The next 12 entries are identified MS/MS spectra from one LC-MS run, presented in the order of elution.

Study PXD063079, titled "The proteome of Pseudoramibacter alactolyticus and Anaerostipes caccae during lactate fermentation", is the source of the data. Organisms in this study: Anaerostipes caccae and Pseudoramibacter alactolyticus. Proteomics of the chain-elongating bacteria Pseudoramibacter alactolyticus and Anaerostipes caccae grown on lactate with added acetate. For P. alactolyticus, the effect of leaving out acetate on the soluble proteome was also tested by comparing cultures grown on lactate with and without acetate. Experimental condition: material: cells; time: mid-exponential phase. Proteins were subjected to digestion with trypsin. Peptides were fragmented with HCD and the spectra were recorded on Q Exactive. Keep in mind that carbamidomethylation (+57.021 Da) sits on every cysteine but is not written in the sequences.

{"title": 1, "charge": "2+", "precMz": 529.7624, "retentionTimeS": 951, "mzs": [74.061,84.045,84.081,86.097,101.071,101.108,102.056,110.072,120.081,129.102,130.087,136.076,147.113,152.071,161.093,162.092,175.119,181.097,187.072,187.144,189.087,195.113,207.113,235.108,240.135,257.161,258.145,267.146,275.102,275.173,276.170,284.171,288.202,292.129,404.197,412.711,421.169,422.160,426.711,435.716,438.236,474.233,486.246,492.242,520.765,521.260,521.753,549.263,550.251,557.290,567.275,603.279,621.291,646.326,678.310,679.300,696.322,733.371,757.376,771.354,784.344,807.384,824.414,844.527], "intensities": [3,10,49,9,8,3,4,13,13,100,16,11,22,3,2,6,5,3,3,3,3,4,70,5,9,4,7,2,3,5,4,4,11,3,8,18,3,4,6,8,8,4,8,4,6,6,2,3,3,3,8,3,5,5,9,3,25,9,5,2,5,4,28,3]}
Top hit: SFKEEYQK
Confidence: confident, 99%
Competing matches: -
Peak annotations: 147.11 is y1, 275.17 is y2, 438.24 is y3, 567.28 is y4, 696.32 is y5, 824.41 is y6, 412.71 is y6²⁺, 486.25 is y7²⁺, 235.11 is b2, 492.24 is b4, 621.29 is b5, 784.34 is b6, 129.10 is y1-H2O, 130.09 is y1-NH3, 257.16 is y2-H2O, 258.15 is y2-NH3, 549.26 is y4-H2O, 550.25 is y4-NH3, 678.31 is y5-H2O, 679.30 is y5-NH3, 807.38 is y6-NH3, 404.20 is y6-NH3²⁺, 474.23 is b4-H2O, 603.28 is b5-H2O, 207.11 is a2, 520.77 is p-H2O²⁺, 276.17 is int. FK, 292.13 is int. YQ, 421.17 is int. EYQ, 84.05 is immonium E-H2O, 84.08 is immonium K-NH3, 101.07 is immonium Q, 101.11 is immonium K, 102.06 is immonium E, 120.08 is immonium F, 136.08 is immonium Y

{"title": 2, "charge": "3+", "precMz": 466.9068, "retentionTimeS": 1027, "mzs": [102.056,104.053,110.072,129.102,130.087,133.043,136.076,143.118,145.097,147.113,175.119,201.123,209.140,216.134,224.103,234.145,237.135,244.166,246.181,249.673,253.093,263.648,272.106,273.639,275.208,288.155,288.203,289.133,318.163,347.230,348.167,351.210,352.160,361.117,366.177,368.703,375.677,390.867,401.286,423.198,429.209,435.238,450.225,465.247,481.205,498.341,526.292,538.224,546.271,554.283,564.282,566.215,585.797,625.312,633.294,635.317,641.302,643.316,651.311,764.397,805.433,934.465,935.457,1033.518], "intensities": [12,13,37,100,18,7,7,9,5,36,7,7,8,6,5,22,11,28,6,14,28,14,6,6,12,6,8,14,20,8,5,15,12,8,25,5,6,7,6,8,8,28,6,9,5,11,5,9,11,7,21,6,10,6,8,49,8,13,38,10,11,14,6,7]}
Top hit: IDHVEGLAECKK
Confidence: confident, 99%
Competing matches: -
Peak annotations: 147.11 is y1, 275.21 is y2, 435.24 is y3, 564.28 is y4, 635.32 is y5, 318.16 is y5²⁺, 805.43 is y7, 934.47 is y8, 585.80 is y10²⁺, 390.87 is y10³⁺, 643.32 is y11²⁺, 429.21 is y11³⁺, 366.18 is b3, 465.25 is b4, 651.31 is b6, 764.40 is b7, 129.10 is y1-H2O, 130.09 is y1-NH3, 546.27 is y4-H2O, 273.64 is y4-H2O²⁺, 348.17 is b3-H2O, 633.29 is b6-H2O, 201.12 is a2, 209.14 is int. HV-CO, 237.14 is int. HV, 253.09 is int. DH, 289.13 is int. CK, 352.16 is int. DHV, 361.12 is int. AEC, 423.20 is int. HVEG, 481.21 is int. DHVE, 102.06 is immonium E, 110.07 is immonium H, 133.04 is immonium C(cam)

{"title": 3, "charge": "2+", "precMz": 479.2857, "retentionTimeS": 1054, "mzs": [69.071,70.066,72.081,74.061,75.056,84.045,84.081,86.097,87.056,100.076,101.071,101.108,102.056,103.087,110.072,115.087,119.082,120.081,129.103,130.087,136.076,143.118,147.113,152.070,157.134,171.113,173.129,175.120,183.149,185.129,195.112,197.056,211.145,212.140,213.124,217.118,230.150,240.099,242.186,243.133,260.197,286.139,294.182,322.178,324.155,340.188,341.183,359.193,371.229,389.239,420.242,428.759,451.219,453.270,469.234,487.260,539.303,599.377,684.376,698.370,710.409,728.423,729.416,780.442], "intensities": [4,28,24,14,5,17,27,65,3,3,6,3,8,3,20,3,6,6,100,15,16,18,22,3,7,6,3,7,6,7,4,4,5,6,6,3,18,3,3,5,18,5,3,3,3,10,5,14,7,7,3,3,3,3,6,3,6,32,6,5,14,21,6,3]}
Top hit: TKEPIEIK
Confidence: confident, 99%
Competing matches: -
Peak annotations: 147.11 is y1, 260.20 is y2, 389.24 is y3, 599.38 is y5, 728.42 is y6, 428.76 is y7²⁺, 230.15 is b2, 359.19 is b3, 698.37 is b6, 129.10 is y1-H2O, 130.09 is y1-NH3, 242.19 is y2-H2O, 371.23 is y3-H2O, 710.41 is y6-H2O, 212.14 is b2-H2O, 213.12 is b2-NH3, 341.18 is b3-H2O, 74.06 is a1, 183.15 is int. PI-CO, 211.15 is int. PI, 243.13 is int. IE, 322.18 is int. EPI-H2O, 340.19 is int. EPI, 453.27 is int. PIEI, 70.07 is immonium P, 84.05 is immonium E-H2O, 84.08 is immonium K-NH3, 86.10 is immonium L/I, 101.11 is immonium K, 102.06 is immonium E

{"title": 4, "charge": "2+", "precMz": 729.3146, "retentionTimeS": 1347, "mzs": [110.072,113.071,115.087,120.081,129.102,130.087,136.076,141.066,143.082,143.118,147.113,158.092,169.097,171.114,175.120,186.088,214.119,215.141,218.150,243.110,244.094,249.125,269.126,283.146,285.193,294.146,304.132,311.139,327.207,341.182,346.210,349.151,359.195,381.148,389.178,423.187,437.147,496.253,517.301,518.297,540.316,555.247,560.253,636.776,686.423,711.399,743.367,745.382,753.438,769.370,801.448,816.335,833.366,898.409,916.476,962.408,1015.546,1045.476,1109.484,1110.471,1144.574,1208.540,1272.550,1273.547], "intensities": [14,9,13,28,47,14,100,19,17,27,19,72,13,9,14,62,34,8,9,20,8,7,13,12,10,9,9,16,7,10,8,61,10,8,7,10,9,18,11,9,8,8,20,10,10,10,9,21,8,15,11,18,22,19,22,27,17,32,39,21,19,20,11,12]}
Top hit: NAYFECIHEM(ox)K
Confidence: confident, 99%
Competing matches: -
Peak annotations: 147.11 is y1, 294.15 is y2, 423.19 is y3, 560.25 is y4, 833.37 is y6, 962.41 is y7, 1109.48 is y8, 555.25 is y8²⁺, 1272.55 is y9, 636.78 is y9²⁺, 186.09 is b2, 349.15 is b3, 129.10 is y1-H2O, 130.09 is y1-NH3, 359.20 is y3-CH4SO, 496.25 is y4-CH4SO, 769.37 is y6-CH4SO, 816.34 is y6-NH3, 898.41 is y7-CH4SO, 1045.48 is y8-CH4SO, 1208.54 is y9-CH4SO, 158.09 is a2, 283.15 is int. YF-CO, 311.14 is int. YF, 437.15 is int. FEC, 110.07 is immonium H, 120.08 is immonium F, 136.08 is immonium Y, 1273.55 is y9 M+1

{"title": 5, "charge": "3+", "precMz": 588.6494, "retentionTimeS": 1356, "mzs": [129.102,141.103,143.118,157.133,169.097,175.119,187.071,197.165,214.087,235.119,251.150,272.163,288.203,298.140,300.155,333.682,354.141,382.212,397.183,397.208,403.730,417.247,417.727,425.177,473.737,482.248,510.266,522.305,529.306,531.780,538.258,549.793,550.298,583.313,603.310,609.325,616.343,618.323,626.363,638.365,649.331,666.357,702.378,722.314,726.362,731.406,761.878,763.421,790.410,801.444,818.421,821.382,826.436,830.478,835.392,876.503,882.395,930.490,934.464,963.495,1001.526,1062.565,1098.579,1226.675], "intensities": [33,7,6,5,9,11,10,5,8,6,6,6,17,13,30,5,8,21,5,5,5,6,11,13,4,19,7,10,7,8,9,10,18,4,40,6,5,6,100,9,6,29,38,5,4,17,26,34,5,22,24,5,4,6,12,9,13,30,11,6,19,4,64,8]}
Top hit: KLASEHPAEVVGEEIR
Confidence: confident, 99%
Competing matches: -
Peak annotations: 175.12 is y1, 288.20 is y2, 417.25 is y3, 603.31 is y5, 702.38 is y6, 801.44 is y7, 930.49 is y8, 1001.53 is y9, 1098.58 is y10, 549.79 is y10²⁺, 618.32 is y11²⁺, 726.36 is y13²⁺, 761.88 is y14²⁺, 818.42 is y15²⁺, 666.36 is b6, 333.68 is b6²⁺, 382.21 is b7²⁺, 417.73 is b8²⁺, 963.50 is b9, 482.25 is b9²⁺, 1062.57 is b10, 531.78 is b10²⁺, 649.33 is b6-NH3, 473.74 is b9-NH3²⁺, 638.37 is a6, 141.10 is int. PA-CO, 169.10 is int. PA, 235.12 is int. HP, 272.16 is int. LAS, 298.14 is int. PAE, 354.14 is int. SEH, 397.21 is int. PAEV, 425.18 is int. ASEH
Apparently also in the isolation window: DALLHPVGTPR (2+, m/z 588.33): 187.07 is b2, 300.16 is b3, 550.30 is b5, 626.36 is y6, 763.42 is y7, 876.50 is y8

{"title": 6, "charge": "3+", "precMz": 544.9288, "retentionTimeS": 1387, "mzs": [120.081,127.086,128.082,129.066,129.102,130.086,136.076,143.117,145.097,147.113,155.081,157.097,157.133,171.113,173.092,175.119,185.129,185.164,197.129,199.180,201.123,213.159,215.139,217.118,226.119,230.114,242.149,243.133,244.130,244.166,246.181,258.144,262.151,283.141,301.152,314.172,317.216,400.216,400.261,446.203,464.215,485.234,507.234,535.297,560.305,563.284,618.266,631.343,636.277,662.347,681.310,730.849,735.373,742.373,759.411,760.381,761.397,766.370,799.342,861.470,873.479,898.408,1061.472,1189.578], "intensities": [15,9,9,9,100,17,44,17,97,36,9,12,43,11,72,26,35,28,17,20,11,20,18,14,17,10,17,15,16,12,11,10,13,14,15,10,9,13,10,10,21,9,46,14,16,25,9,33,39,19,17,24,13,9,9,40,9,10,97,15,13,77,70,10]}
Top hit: TAVGDKYVYENMSR
Confidence: confident, 99%
Competing matches: -
Peak annotations: 175.12 is y1, 262.15 is y2, 507.23 is y4, 636.28 is y5, 799.34 is y6, 898.41 is y7, 1061.47 is y8, 1189.58 is y9, 681.31 is y11²⁺, 730.85 is y12²⁺, 766.37 is y13²⁺, 173.09 is b2, 735.37 is b7, 618.27 is y5-H2O, 155.08 is b2-H2O, 145.10 is a2, 244.17 is a3, 129.10 is int. VG-CO, 143.12 is int. AV-CO, 157.10 is int. VG, 171.11 is int. AV, 244.13 is int. DK, 301.15 is int. GDK, 400.22 is int. VGDK, 464.22 is int. GDKY, 136.08 is immonium Y

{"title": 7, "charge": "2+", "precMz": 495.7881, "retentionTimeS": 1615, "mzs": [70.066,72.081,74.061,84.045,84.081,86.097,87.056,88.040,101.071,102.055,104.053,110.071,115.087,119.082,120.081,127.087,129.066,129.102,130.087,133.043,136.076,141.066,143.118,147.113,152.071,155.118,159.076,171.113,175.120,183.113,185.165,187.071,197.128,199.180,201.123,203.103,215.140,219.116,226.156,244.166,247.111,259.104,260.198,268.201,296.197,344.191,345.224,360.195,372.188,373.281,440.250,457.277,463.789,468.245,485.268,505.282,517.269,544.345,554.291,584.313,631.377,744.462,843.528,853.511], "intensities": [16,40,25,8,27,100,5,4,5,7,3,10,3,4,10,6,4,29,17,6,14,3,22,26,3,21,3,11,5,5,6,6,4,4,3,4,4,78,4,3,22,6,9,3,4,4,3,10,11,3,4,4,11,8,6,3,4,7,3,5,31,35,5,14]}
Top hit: M(ox)VISGNLLK
Confidence: confident, 99%
Competing matches: -
Peak annotations: 147.11 is y1, 260.20 is y2, 373.28 is y3, 244.17 is y4²⁺, 544.35 is y5, 631.38 is y6, 744.46 is y7, 843.53 is y8, 247.11 is b2, 360.20 is b3, 129.10 is y1-H2O, 130.09 is y1-NH3, 183.11 is b2-CH4SO, 296.20 is b3-CH4SO, 440.25 is b5-CH4SO, 554.29 is b6-CH4SO, 219.12 is a2, 463.79 is p-CH4SO²⁺, 201.12 is int. IS, 259.10 is int. SGN, 372.19 is int. ISGN, 72.08 is immonium V, 84.08 is immonium K-NH3, 86.10 is immonium L/I, 87.06 is immonium N, 104.05 is immonium M

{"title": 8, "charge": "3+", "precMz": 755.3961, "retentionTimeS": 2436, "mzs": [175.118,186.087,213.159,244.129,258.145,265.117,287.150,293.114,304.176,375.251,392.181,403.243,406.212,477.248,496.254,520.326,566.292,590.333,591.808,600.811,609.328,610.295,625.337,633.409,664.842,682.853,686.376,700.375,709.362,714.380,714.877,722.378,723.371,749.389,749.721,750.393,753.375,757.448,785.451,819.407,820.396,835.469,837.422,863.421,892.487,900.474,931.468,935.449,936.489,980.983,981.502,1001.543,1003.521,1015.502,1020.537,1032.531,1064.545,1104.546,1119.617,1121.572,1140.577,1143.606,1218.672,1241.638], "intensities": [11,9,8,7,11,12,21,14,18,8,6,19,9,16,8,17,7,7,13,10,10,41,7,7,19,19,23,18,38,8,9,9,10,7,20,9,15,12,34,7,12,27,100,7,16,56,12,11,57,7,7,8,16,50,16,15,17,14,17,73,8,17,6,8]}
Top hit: FRVPWVDDKGQVQVNTGYR
Confidence: confident, 99%
Competing matches: -
Peak annotations: 175.12 is y1, 496.25 is y4, 610.30 is y5, 709.36 is y6, 837.42 is y7, 936.49 is y8, 1064.55 is y9, 1121.57 is y10, 625.34 is y11²⁺, 682.85 is y12²⁺, 931.47 is y16²⁺, 980.98 is y17²⁺, 304.18 is b2, 403.24 is b3, 686.38 is b5, 785.45 is b6, 900.47 is b7, 1015.50 is b8, 1143.61 is b9, 600.81 is b10²⁺, 664.84 is b11²⁺, 714.38 is b12²⁺, 819.41 is y7-H2O, 820.40 is y7-NH3, 1104.55 is y10-NH3, 287.15 is b2-NH3, 591.81 is b10-H2O²⁺, 375.25 is a3, 757.45 is a6, 749.39 is p-H2O³⁺, 749.72 is p-NH3³⁺, 186.09 is int. GQ, 244.13 is int. DK, 714.88 is b12²⁺ M+1

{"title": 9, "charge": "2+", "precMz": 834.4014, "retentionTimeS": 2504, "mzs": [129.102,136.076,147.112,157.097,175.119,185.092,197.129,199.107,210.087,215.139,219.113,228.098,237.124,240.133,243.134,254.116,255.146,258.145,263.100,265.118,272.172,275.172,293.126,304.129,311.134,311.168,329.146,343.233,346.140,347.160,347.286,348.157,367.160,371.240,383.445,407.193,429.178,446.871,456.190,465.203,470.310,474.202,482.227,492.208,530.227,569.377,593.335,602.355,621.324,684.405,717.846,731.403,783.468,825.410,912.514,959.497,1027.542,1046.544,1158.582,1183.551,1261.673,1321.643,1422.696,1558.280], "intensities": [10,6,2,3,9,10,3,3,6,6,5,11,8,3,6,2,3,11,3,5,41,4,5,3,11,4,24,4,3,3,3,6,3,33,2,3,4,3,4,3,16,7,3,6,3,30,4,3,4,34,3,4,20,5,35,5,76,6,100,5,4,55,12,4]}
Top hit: GSTTYMDEVDVVVPR
Confidence: confident, 99%
Competing matches: -
Peak annotations: 175.12 is y1, 272.17 is y2, 371.24 is y3, 470.31 is y4, 569.38 is y5, 684.41 is y6, 783.47 is y7, 912.51 is y8, 1027.54 is y9, 1158.58 is y10, 1321.64 is y11, 1422.70 is y12, 347.16 is b4, 255.15 is y2-NH3, 228.10 is b3-H2O, 329.15 is b4-H2O, 492.21 is b5-H2O, 197.13 is int. VP, 237.12 is int. TY-CO, 265.12 is int. TY, 136.08 is immonium Y

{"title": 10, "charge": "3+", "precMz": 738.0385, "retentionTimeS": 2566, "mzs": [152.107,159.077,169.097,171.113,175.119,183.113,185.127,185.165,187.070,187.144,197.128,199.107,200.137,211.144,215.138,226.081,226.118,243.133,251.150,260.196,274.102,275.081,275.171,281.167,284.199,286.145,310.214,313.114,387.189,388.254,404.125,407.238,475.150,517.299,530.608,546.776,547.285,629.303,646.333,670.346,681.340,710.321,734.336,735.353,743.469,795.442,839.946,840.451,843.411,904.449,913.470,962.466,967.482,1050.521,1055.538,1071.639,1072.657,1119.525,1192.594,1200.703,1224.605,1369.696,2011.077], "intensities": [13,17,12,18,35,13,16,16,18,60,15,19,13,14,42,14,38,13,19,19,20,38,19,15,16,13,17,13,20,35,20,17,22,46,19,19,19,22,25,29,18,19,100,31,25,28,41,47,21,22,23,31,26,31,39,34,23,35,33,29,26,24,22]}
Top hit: LTGDM(ox)PLVLHGGTGIPDDM(ox)IK
Confidence: probable, 90%
Competing matches: -
Peak annotations: 260.20 is y2, 407.24 is y3, 734.34 is y6, 904.45 is y8, 1119.53 is y11, 1369.70 is y13, 839.95 is y16²⁺, 913.47 is y17²⁺, 215.14 is b2, 387.19 is b4, 547.29 is b10²⁺, 670.35 is y6-CH4SO, 840.45 is y8-CH4SO, 1055.54 is y11-CH4SO, 1192.59 is y12-CH4SO, 962.47 is y18-NH3²⁺, 197.13 is b2-H2O, 187.14 is a2, 274.10 is int. TGD, 310.21 is int. PLV, 475.15 is int. PDDM(ox)

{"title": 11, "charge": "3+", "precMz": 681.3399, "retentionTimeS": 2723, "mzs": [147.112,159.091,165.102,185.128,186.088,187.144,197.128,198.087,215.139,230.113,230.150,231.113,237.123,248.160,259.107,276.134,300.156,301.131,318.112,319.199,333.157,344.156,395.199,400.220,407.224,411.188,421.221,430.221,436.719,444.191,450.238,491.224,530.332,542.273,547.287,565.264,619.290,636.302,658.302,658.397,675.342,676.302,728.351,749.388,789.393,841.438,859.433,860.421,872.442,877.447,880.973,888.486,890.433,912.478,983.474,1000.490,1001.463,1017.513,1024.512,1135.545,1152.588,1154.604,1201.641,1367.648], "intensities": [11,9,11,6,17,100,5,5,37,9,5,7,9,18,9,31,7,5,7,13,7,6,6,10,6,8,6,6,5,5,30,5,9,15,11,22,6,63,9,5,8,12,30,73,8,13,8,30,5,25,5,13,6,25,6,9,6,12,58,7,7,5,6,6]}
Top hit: TIGQFQNTQFQLADMATK
Confidence: confident, 99%
Competing matches: -
Peak annotations: 147.11 is y1, 248.16 is y2, 319.20 is y3, 450.24 is y4, 565.26 is y5, 636.30 is y6, 749.39 is y7, 877.45 is y8, 1024.51 is y9, 1152.59 is y10, 1367.65 is y12, 215.14 is b2, 400.22 is b4, 547.29 is b5, 675.34 is b6, 789.39 is b7, 890.43 is b8, 230.15 is y2-H2O, 859.43 is y8-H2O, 860.42 is y8-NH3, 430.22 is y8-H2O²⁺, 1135.55 is y10-NH3, 197.13 is b2-H2O, 1000.49 is b9-H2O, 1001.46 is b9-NH3, 187.14 is a2, 185.13 is int. LA, 186.09 is int. GQ, 230.11 is int. TQ, 276.13 is int. QF, 300.16 is int. LAD, 318.11 is int. ADM, 333.16 is int. GQF, 344.16 is int. QNT, 491.22 is int. FQNT

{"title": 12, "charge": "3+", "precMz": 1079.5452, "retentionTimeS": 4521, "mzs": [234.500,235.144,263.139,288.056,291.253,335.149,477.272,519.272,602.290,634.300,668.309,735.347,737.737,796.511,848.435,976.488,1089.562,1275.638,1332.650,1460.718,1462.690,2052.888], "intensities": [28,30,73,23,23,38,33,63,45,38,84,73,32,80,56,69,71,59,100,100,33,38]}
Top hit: YVLTPEIFDLLESQGAGAGGEIQLTDAICR
Confidence: probable, 90%
Competing matches: -
Peak annotations: 335.15 is y2, 519.27 is y4, 634.30 is y5, 735.35 is y6, 848.44 is y7, 976.49 is y8, 1089.56 is y9, 1275.64 is y11, 1332.65 is y12, 1460.72 is y14, 263.14 is b2, 477.27 is b4, 235.14 is a2